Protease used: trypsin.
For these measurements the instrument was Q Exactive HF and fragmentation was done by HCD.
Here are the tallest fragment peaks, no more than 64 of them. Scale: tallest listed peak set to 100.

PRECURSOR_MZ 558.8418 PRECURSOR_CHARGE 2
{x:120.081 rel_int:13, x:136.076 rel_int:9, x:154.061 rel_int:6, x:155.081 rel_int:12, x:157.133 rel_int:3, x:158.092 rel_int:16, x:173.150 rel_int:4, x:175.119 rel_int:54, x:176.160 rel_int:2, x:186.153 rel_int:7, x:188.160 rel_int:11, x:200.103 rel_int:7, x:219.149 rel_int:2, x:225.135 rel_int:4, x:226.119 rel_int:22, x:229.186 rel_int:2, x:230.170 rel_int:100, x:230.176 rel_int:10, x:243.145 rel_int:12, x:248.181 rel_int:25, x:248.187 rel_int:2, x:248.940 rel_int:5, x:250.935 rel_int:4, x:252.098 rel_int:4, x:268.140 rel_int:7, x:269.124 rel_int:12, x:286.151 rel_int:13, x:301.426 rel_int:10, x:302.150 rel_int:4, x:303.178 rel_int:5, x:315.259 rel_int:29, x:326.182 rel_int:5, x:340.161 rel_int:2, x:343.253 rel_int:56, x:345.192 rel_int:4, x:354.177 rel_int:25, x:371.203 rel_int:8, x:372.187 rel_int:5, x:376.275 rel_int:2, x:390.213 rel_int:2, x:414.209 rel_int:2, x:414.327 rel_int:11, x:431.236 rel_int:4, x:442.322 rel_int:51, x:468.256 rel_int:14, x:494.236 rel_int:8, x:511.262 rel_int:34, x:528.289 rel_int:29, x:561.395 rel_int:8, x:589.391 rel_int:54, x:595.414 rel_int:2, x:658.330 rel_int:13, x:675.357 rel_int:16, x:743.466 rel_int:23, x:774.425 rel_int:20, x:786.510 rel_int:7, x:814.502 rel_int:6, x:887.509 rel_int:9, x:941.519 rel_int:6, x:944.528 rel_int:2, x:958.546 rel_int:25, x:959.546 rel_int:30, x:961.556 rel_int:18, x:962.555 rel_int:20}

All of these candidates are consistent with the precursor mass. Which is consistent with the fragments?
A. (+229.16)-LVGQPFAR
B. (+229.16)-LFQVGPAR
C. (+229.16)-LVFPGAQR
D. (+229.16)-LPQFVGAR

The peptide is (+229.16)-LVFPGAQR (C). The number of matched b and y ions is 5 for A, 3 for B, 11 for C and 5 for D.

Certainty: very strong, 99%
What each peak is: 175.12 [y1], 303.18 [y2], 431.24 [y4], 528.29 [y5], 675.36 [y6], 774.43 [y7], 343.25 [b1], 442.32 [b2], 589.39 [b3], 743.47 [b5], 814.50 [b6], 158.09 [y1-NH3], 286.15 [y2-NH3], 414.21 [y4-NH3], 511.26 [y5-NH3], 658.33 [y6-NH3], 315.26 [a1], 414.33 [a2], 561.40 [a3], 786.51 [a6], 155.08 [int. PG], 200.10 [int. AQ], 226.12 [int. PGA], 302.15 [int. FPG], 354.18 [int. PGAQ], 120.08 [imm. F], 230.17 [whole tag]